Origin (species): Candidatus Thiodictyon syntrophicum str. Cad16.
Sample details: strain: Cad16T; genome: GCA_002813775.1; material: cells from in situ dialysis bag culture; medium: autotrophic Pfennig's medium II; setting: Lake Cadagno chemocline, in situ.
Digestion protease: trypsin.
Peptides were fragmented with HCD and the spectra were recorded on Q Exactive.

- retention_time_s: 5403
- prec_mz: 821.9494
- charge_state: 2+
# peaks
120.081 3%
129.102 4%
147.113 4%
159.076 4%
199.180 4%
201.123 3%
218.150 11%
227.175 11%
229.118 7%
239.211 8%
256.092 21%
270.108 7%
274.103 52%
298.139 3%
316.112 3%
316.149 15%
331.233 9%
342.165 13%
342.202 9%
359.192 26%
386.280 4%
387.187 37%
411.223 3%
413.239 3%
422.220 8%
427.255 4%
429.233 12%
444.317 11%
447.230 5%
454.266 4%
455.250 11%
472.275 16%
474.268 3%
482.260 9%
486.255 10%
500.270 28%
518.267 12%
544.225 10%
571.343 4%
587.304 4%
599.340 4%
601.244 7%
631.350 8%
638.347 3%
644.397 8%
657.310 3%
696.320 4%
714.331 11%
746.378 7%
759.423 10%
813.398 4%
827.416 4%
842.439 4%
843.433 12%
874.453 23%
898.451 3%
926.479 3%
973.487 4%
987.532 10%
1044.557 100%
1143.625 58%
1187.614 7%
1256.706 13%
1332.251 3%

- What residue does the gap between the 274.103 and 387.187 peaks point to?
  Measured gap 113.084 versus residue mass 113.084: a match to leucine or isoleucine (L/I).

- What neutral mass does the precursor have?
  Subtract 1.00728 from the m/z and multiply the result by 2: 1641.884 Da.

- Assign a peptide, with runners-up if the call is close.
  ASDLLVGIDDAELLAK (very high, 99%)

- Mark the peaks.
  147.11 (y1 +K) | 218.15 (y2 +A) | 331.23 (y3 +L) | 444.32 (y4 +L) | 644.40 (y6 +AE) | 759.42 (y7 +D) | 874.45 (y8 +D) | 987.53 (y9 +I) | 1044.56 (y10 +G) | 1143.63 (y11 +V) | 1256.71 (y12 +L) | 159.08 (b2 +AS) | 274.10 (b3 +D) | 387.19 (b4 +L) | 500.27 (b5 +L) | 599.34 (b6 +V) | 129.10 (y1-H2O) | 201.12 (y2-NH3) | 256.09 (b3-H2O) | 482.26 (b5-H2O) | 638.35 (b7-H2O) | 359.19 (a4) | 472.28 (a5) | 571.34 (a6) | 199.18 (int(LL-CO)) | 227.18 (int(LL)) | 229.12 (int(DL)) | 298.14 (int(SDL-H2O)) | 316.11 (int(DAE)) | 316.15 (int(SDL)) | 342.20 (int(DLL)) | 427.26 (int(AELL)) | 429.23 (int(SDLL))
Probably mixed in: DPGWTLSADIPDDLK, 2+, precursor 821.90. Ions: 270.11 (b3) | 587.30 (y5) | 973.49 (y9) | 1187.61 (y11)